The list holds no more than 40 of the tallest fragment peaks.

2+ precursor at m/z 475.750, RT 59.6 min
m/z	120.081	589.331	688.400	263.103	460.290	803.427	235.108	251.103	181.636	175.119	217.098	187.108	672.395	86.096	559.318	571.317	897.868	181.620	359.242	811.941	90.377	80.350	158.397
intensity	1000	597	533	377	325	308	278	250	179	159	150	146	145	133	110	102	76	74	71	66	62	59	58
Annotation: 120.081 is immonium F; 589.331 is y5; 688.400 is y6; 263.103 is b2; 460.290 is y4; 803.427 is y7; 235.108 is a2; 175.119 is y1; 86.096 is immonium L/I; 571.317 is y5-H2O; 359.242 is y3
Peptide: FDVETAIR
Probability correct: 99%
Modified residues: none; Elemental formula: C42H67N11O14; Share of listed intensity explained: 74%; Bonds covered: 6 of 7; Measured neutral mass: 949.485 Da; Order not fixed by the main ion series: A6-I7

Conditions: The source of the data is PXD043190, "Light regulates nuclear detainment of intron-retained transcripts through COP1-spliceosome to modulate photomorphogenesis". Organism of origin: Arabidopsis thaliana. The study asks how light and the E3 ligase COP1 control intron retention and nuclear detainment of intron-retained transcripts through the spliceosome during Arabidopsis seedling photomorphogenesis. For this proteomics part, tagged dominant cop1-6 suppressor proteins (DCS1–DCS6) were immunoprecipitated from overexpression lines, and co-purified proteins were identified to define the DCS interactomes and their links to the spliceosome. Recorded for this sample: genotype: DCS3 overexpression (HA tag); treatment: immunoprecipitation bait DCS3 (HA tag). The proteins underwent trypsin digestion. How were the spectra acquired? On Orbitrap Fusion, using HCD.